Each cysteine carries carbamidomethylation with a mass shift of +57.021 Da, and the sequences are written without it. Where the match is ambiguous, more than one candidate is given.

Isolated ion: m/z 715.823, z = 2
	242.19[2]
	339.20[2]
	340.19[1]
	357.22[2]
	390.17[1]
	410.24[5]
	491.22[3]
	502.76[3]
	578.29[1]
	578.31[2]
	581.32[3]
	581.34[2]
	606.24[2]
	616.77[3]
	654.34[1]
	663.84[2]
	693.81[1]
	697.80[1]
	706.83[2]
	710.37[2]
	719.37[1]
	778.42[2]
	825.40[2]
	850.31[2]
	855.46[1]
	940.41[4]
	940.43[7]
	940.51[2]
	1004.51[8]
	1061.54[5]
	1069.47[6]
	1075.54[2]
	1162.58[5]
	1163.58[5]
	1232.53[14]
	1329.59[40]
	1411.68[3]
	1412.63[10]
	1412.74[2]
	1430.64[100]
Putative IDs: {"TPYEDDEFSSLK": "99%"}
Formula: C63H91N13O25 | Calculated monoisotopic mass: 1429.6249 Da | Bond coverage: 7 of 11 | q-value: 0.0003 | Measured neutral mass: 1429.631 Da | Order not fixed by the main ion series: F8-K12
Peaks accounted for: 1430.64 = parent, 1329.59 = y11, 1232.53 = y10, 940.43 = y8, 1069.47 = y9, 491.22 = b4, 616.77 = y10++, 710.37 = y6, 825.40 = y7, 242.19 = y2-H2O, 606.24 = b5, 850.31 = b7, 390.17 = internal-PYE

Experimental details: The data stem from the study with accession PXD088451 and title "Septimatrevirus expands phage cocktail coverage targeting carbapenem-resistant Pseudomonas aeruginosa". Protease for the digest: trypsin. MS/MS acquired on timsTOF HT.